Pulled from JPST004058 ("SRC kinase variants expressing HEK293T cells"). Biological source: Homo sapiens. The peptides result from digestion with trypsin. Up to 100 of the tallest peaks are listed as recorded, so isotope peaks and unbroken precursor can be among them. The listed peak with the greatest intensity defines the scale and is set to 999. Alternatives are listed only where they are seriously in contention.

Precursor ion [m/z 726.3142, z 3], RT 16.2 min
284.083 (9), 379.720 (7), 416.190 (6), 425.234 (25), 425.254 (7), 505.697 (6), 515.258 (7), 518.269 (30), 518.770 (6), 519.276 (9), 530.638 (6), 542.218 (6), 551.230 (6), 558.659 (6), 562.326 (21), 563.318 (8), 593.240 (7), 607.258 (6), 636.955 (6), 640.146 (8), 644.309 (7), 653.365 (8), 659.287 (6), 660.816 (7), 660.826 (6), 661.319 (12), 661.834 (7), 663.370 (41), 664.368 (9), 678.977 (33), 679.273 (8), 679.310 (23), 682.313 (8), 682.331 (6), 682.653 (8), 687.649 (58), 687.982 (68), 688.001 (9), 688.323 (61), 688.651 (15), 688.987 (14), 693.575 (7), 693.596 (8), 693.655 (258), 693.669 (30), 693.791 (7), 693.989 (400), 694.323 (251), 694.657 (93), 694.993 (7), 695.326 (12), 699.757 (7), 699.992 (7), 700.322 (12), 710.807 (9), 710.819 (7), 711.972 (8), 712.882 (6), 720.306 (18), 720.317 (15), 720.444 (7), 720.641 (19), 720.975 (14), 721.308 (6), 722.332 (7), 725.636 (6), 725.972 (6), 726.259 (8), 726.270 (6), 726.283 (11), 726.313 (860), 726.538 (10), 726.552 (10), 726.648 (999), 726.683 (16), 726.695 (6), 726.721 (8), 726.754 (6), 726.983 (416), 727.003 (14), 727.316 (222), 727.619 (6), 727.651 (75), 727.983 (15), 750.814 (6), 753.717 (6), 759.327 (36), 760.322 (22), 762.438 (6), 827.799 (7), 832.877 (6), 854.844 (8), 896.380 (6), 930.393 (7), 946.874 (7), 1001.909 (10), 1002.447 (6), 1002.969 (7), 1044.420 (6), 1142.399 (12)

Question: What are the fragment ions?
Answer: y3 at 425.254, y4 at 562.326, y5 at 663.370, y6 at 762.438, y7^2 at 425.234, y9^2 at 518.269, y11^2 at 659.287, b5 at 644.309, b6 at 759.327, b9 at 1142.399, b17^2 at 1001.909, y12-H3PO4^2 at 660.816, y15-H3PO4^2 at 832.877, b9-H3PO4 at 1044.420, b10-H3PO4^2 at 551.230, b16-H3PO4^2 at 896.380, p-H3PO4^3 at 693.655, p-H2O^3 at 720.306, p^3 at 726.313, y9^2 isotope at 518.770, y5 isotope at 664.368, p-H3PO4^3 isotope at 693.989, p-H3PO4^3 2nd isotope at 694.323, p-H3PO4^3 3rd isotope at 694.657, p-H2O^3 isotope at 720.641, p-H2O^3 2nd isotope at 720.975, p-H2O^3 3rd isotope at 721.308, p^3 isotope at 726.648

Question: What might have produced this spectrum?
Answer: REEQTDTS(ph)DGESVTHHIR
Confidence: high
Other candidates: REEQTDT(ph)SDGESVTHHIR, very low

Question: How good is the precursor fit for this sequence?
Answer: The error is +1.2 ppm relative to the theoretical m/z of 726.3133.